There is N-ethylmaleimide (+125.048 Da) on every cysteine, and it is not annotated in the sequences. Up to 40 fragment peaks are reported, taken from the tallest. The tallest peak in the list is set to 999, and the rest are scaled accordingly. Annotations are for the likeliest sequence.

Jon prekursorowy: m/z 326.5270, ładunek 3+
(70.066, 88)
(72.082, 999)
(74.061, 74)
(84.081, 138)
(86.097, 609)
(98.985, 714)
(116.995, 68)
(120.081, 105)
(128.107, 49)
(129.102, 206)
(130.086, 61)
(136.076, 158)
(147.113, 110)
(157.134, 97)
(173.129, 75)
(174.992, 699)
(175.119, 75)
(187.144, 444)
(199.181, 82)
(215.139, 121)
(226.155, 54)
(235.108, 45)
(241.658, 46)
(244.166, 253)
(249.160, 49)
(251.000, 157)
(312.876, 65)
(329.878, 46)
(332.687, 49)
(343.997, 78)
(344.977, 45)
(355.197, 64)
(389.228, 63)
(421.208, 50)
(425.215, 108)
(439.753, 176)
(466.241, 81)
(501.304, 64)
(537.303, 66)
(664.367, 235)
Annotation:
immonium P: 70.066
immonium V: 72.082
y1^2: 74.061
immonium K-NH3: 84.081
immonium L/I: 86.097
y1-H2O: 129.102
y1-NH3: 130.086
immonium Y: 136.076
y1: 147.113
a2: 173.129
internal-TL-CO: 187.144
internal-TL: 215.139
y2-H2O: 226.155
y2: 244.166
y5^2: 332.687
y3-H2O: 355.197
y6^2: 389.228
internal-YKE: 421.208
y7^2: 439.753
y4: 501.304
y5: 664.367
Putative peptide: VTLYKEPK (0.99)
PTMs: none; Chemical formula: C46H76N10O13; Monoisotopic mass: 976.5593 Da; Mass error: -0.2 ppm; Bonds covered: 6 of 7; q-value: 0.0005; Protein's organism: Drosophila melanogaster; Neutral mass: 976.559 Da; Order taken from the database: K5-E6

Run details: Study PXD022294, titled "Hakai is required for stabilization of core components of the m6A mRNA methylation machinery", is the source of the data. The sample material stems from Drosophila melanogaster. The peptides come from proteins digested with trypsin. Recorded with HCD fragmentation (instrument: Q Exactive Plus).